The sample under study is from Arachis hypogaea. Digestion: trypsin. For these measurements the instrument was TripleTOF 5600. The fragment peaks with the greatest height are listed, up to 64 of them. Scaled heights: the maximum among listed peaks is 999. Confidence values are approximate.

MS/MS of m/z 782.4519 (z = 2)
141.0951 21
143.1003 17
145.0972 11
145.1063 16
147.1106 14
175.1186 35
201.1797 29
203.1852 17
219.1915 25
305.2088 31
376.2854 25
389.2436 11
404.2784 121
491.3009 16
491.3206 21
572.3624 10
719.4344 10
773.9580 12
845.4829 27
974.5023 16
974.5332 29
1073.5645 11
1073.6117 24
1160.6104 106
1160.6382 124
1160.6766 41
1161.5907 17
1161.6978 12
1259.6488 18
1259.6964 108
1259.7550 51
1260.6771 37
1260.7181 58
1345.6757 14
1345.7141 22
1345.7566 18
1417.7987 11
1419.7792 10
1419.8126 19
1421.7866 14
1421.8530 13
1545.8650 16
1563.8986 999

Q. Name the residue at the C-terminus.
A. The residue is arginine (R).

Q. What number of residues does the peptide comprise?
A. Peptide length = 11 residues.

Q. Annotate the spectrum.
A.
175.1186,y(1)+
389.2436,y(3)+
845.4829,y(7)+
974.5332,y(8)+
1073.6117,y(9)+
1160.6382,y(10)+
404.2784,b(1)+
491.3206,b(2)+
719.4344,b(4)+
572.3624,b(3)-H2O+
1259.6964,b(9)-NH3+
376.2854,a(1)+
773.9580,prec-NH3++

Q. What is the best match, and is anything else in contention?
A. [+304.2054]-VSVEQNTLTIR (firm, 99%)

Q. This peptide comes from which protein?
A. SHSP domain-containing protein (Ahy_A03g016068, A0A445E271), residues 191 to 201 (not unique: other genes encoding it, 1).

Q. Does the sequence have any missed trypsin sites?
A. No, none.